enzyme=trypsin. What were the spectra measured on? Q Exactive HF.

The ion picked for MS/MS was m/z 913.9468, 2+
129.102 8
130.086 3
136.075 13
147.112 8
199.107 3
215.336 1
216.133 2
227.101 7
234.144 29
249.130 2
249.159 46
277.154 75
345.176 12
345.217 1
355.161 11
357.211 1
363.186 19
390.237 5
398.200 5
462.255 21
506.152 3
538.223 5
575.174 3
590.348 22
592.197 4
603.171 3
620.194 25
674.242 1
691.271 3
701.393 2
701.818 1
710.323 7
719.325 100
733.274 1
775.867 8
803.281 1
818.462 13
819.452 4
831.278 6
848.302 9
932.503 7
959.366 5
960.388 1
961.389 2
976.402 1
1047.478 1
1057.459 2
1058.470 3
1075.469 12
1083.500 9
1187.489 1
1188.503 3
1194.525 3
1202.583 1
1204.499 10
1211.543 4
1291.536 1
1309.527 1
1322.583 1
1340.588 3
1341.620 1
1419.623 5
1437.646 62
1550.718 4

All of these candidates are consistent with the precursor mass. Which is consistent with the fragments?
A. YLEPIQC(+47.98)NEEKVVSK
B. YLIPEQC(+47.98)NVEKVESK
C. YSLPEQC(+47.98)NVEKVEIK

B, peptide YLIPEQC(+47.98)NVEKVESK. For the b and y ions, the match counts are 9 for A, 16 for B and 1 for C.

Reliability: 0.90
Labelled peaks:
| m/z | ion |
|---|---|
| 147.112 | y1 +K |
| 234.144 | y2 +S |
| 363.186 | y3 +E |
| 462.255 | y4 +V |
| 590.348 | y5 +K |
| 818.462 | y7 +VE |
| 932.503 | y8 +N |
| 1083.500 | y9 +C(+47.98) |
| 1211.543 | y10 +Q |
| 1340.588 | y11 +E |
| 1437.646 | y12 +P |
| 719.325 | y12++ |
| 1550.718 | y13 +I |
| 775.867 | y13++ |
| 277.154 | b2 +YL |
| 390.237 | b3 +I |
| 129.102 | y1-H2O |
| 130.086 | y1-NH3 |
| 216.133 | y2-H2O |
| 345.176 | y3-H2O |
| 1194.525 | y10-NH3 |
| 1322.583 | y11-H2O |
| 1419.623 | y12-H2O |
| 710.323 | y12-H2O++ |
| 249.159 | a2 |
| 199.107 | int PE-CO |
| 227.101 | int PE |
| 355.161 | int PEQ |
| 357.211 | int VEK |
| 506.152 | int PEQC(+47.98) |
| 620.194 | int PEQC(+47.98)N |
| 136.075 | immonium Y |